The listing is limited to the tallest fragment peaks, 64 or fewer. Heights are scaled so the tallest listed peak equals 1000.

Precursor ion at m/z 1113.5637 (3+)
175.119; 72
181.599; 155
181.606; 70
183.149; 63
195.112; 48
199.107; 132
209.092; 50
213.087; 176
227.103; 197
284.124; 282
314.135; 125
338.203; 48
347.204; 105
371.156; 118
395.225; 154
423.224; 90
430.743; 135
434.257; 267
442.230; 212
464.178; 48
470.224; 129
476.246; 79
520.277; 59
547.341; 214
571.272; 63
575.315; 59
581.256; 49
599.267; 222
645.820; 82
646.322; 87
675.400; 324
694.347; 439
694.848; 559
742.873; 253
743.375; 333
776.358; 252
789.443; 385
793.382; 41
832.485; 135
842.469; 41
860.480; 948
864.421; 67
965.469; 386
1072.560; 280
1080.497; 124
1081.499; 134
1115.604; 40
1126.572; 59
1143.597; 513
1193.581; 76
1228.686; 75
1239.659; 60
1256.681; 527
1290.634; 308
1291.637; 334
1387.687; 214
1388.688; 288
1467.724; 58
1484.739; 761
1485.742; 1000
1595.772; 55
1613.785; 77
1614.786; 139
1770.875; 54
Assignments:
m/z 175.119: y1 +R
m/z 347.204: y3 +AT
m/z 476.246: y4 +E
m/z 575.315: y5 +V
m/z 793.382: y6 +W(+31.99)
m/z 864.421: y7 +A
m/z 965.469: y8 +T
m/z 1080.497: y9 +D
m/z 1193.581: y10 +L
m/z 1290.634: y11 +P
m/z 645.820: y11(2+)
m/z 1387.687: y12 +P
m/z 694.347: y12(2+)
m/z 1484.739: y13 +P
m/z 742.873: y13(2+)
m/z 1613.785: y14 +E
m/z 434.257: b1 +(+304.21)-E
m/z 547.341: b2 +L
m/z 675.400: b3 +Q
m/z 789.443: b4 +N
m/z 860.480: b5 +A
m/z 1072.560: b7 +PD
m/z 1143.597: b8 +A
m/z 1256.681: b9 +I
m/z 776.358: y6-NH3
m/z 1467.724: y13-NH3
m/z 1595.772: y14-H2O
m/z 842.469: b5-H2O
m/z 1126.572: b8-NH3
m/z 1239.659: b9-NH3
m/z 832.485: a5
m/z 1115.604: a8
m/z 1228.686: a9
m/z 195.112: internal-PP
m/z 199.107: internal-PE-CO
m/z 209.092: internal-PE-H2O
m/z 213.087: internal-PD
m/z 227.103: internal-PE
m/z 284.124: internal-APD
m/z 314.135: internal-PES
m/z 371.156: internal-PESG
m/z 423.224: internal-VEPP
m/z 470.224: internal-PESGV
m/z 520.277: internal-PPPLD
m/z 599.267: internal-PESGVE
m/z 646.322: y11(2+)+i
m/z 694.848: y12(2+)+i
m/z 743.375: y13(2+)+i
m/z 1081.499: y9+i
m/z 1291.637: y11+i
m/z 1388.688: y12+i
m/z 1485.742: y13+i
m/z 1614.786: y14+i
What it could be:
1. (+304.21)-ELQNAPDAIPESGVEPPPLDTAW(+31.99)VEATR [90%]
Modifications: a TMTpro tag on the N-terminus and dioxidation on W23 | Share of listed intensity explained: 92% | Backbone bonds with an ion: 21 of 27 | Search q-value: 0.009 | Organism: Mus musculus

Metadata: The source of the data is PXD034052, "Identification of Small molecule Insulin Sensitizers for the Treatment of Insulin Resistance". The sample was taken from Mus musculus. The peptides come from proteins digested with trypsin. The mass spectrometer used was Orbitrap Eclipse, with HCD as the fragmentation method.